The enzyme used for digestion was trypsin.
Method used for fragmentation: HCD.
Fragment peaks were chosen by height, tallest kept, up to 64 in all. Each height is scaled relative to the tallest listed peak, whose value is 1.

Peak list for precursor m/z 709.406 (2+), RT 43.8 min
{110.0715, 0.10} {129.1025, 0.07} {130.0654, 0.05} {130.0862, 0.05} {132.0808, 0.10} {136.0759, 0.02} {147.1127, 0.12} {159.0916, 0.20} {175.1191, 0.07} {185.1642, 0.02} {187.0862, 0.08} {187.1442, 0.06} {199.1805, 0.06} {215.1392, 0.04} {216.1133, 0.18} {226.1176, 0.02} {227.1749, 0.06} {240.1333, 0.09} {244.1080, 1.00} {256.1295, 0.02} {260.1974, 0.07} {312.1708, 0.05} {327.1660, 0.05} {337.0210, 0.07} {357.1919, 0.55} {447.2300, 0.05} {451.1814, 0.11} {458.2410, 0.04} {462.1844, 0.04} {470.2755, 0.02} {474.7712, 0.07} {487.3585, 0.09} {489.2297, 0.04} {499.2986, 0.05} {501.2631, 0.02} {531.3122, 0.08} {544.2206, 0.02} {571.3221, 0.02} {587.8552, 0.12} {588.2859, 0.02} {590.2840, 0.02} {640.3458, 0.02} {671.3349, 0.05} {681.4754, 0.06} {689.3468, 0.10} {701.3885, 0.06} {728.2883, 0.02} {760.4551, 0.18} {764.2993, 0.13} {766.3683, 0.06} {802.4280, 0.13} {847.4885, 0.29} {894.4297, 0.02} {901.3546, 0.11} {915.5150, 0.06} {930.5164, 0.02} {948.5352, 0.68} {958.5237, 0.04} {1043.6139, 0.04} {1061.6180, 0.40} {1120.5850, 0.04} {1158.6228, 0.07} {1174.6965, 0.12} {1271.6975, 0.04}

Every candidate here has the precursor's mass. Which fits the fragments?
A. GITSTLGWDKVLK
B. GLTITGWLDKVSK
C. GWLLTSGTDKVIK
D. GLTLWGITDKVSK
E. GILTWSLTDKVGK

C, GWLLTSGTDKVIK. The matched b and y ions number 5 for A, 2 for B, 17 for C, 4 for D and 5 for E.

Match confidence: almost certain, 99%
Peak labels:
147.1127 → y1
260.1974 → y2
487.3585 → y4
760.4551 → y7
847.4885 → y8
948.5352 → y9
474.7712 → y9++
1061.6180 → y10
531.3122 → y10++
1174.6965 → y11
587.8552 → y11++
244.1080 → b2
357.1919 → b3
470.2755 → b4
571.3221 → b5
1158.6228 → b11
1271.6975 → b12
129.1025 → y1-H2O
130.0862 → y1-NH3
930.5164 → y9-H2O
1043.6139 → y10-H2O
640.3458 → b6-H2O
216.1133 → a2
187.1442 → int. LT-CO
199.1805 → int. LL-CO
215.1392 → int. LT
227.1749 → int. LL
159.0916 → W immonium